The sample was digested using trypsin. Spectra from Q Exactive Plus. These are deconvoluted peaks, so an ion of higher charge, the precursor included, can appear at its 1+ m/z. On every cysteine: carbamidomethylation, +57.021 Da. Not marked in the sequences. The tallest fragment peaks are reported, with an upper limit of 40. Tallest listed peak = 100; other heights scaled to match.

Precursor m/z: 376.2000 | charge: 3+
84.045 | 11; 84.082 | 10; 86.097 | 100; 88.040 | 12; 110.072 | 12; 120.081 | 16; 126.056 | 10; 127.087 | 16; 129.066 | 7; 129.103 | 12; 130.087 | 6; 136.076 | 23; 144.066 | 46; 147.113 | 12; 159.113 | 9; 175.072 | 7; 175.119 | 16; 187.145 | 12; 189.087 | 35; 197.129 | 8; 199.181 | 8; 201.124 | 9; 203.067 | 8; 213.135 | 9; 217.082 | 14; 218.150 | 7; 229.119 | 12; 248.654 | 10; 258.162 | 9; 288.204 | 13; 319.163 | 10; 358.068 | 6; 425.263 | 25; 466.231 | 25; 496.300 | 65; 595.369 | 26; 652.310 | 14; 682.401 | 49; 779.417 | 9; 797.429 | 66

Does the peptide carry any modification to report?
None to report.

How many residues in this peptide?
It contains 10 residues.

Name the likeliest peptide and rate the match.
DTIDSVAHLR
Confidence: high, 99%
Next best: n/a

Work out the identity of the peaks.
y1 at 175.12, y2 at 288.20, y3 at 425.26, y3²⁺ at 213.14, y4 at 496.30, y4²⁺ at 248.65, y5 at 595.37, y6 at 682.40, y7 at 797.43, b2 at 217.08, y7-H2O at 779.42, a1 at 88.04, a2 at 189.09, int DS-CO at 175.07, int ID-CO at 201.12, int DS at 203.07, int ID at 229.12, L/I immonium at 86.10, H immonium at 110.07

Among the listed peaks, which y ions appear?
y1, y2, y3, y4, y5, y6 and y7.

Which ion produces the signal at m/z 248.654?
It is y4²⁺ at m/z 248.654: the last 4 residues (AHLR), charge 2+.

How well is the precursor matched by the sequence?
Compared with the calculated m/z (376.1999), the error amounts to +0.3 ppm.

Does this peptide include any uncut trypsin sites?
None present.